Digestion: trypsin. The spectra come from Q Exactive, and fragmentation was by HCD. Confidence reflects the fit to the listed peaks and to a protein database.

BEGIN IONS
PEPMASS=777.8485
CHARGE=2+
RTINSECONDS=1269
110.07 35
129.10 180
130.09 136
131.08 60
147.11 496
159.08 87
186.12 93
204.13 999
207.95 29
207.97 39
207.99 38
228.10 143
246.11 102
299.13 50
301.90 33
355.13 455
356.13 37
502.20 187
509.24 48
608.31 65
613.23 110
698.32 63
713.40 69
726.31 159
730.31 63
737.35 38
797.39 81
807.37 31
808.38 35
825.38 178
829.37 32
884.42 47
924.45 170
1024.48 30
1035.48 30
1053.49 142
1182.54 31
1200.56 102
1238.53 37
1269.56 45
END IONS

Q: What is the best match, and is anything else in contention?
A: TGSAGGTGHVVEFC[Trioxidation]GK
P(correct): 90%

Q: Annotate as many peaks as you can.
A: {"110.07": "immonium H", "129.10": "y1-H2O", "130.09": "y1-NH3", "131.08": "a2", "147.11": "y1", "159.08": "b2", "186.12": "y2-H2O", "204.13": "y2", "228.10": "b3-H2O", "246.11": "b3", "299.13": "b4-H2O", "355.13": "y3", "502.20": "y4", "613.23": "y5-H2O", "698.32": "a9", "726.31": "b9", "730.31": "y6", "797.39": "a10", "807.37": "b10-H2O", "825.38": "b10", "829.37": "y7", "924.45": "b11", "1035.48": "b12-H2O", "1053.49": "b12", "1182.54": "b13-H2O", "1200.56": "b13", "1238.53": "y12"}

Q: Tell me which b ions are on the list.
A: b2, b3, b9, b10, b11, b12 and b13.